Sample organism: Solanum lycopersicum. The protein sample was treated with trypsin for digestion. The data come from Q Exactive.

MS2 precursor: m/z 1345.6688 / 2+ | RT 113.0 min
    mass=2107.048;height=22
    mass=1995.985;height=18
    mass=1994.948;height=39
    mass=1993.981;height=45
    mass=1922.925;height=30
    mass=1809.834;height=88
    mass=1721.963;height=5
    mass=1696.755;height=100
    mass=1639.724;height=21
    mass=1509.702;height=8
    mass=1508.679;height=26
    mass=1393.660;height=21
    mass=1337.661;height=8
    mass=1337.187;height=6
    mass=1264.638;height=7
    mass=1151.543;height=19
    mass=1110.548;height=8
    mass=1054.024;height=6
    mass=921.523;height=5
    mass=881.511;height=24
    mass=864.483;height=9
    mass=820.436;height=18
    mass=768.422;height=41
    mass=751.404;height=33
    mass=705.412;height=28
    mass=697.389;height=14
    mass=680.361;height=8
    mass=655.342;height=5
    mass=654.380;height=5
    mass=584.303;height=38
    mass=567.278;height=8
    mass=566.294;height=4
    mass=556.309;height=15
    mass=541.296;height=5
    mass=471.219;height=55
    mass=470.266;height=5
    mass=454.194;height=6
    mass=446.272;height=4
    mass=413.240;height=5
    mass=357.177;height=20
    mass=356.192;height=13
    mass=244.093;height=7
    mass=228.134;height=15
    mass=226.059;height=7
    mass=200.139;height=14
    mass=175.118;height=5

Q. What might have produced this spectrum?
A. NLQDIIAILGMDELSEDDKMTVAR - high

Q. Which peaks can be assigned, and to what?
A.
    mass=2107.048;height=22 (y19)
    mass=1995.985;height=18 (n/a)
    mass=1994.948;height=39 (n/a)
    mass=1993.981;height=45 (y18)
    mass=1922.925;height=30 (y17)
    mass=1809.834;height=88 (y16)
    mass=1721.963;height=5 (n/a)
    mass=1696.755;height=100 (y15)
    mass=1639.724;height=21 (y14)
    mass=1509.702;height=8 (n/a)
    mass=1508.679;height=26 (y13)
    mass=1393.660;height=21 (y12)
    mass=1337.661;height=8 (n/a)
    mass=1337.187;height=6 (n/a)
    mass=1264.638;height=7 (y11)
    mass=1151.543;height=19 (y10)
    mass=1110.548;height=8 (n/a)
    mass=1054.024;height=6 (y19^2)
    mass=921.523;height=5 (n/a)
    mass=881.511;height=24 (b8)
    mass=864.483;height=9 (b8-NH3)
    mass=820.436;height=18 (y7)
    mass=768.422;height=41 (b7)
    mass=751.404;height=33 (b7-NH3)
    mass=705.412;height=28 (y6)
    mass=697.389;height=14 (b6)
    mass=680.361;height=8 (b6-NH3)
    mass=655.342;height=5 (n/a)
    mass=654.380;height=5 (n/a)
    mass=584.303;height=38 (b5)
    mass=567.278;height=8 (b5-NH3)
    mass=566.294;height=4 (b5-H2O)
    mass=556.309;height=15 (a5)
    mass=541.296;height=5 (n/a)
    mass=471.219;height=55 (b4)
    mass=470.266;height=5 (n/a)
    mass=454.194;height=6 (b4-NH3)
    mass=446.272;height=4 (y4)
    mass=413.240;height=5 (int(DIIA))
    mass=357.177;height=20 (int(LQD))
    mass=356.192;height=13 (b3)
    mass=244.093;height=7 (int(QD))
    mass=228.134;height=15 (b2)
    mass=226.059;height=7 (n/a)
    mass=200.139;height=14 (a2)
    mass=175.118;height=5 (y1)

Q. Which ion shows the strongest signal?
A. m/z 1696.755: y15, the last 15 residues (GMDELSEDDKMTVAR), charge 1+.

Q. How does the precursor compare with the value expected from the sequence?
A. We calculate m/z 1345.6724, so the error is -2.7 ppm.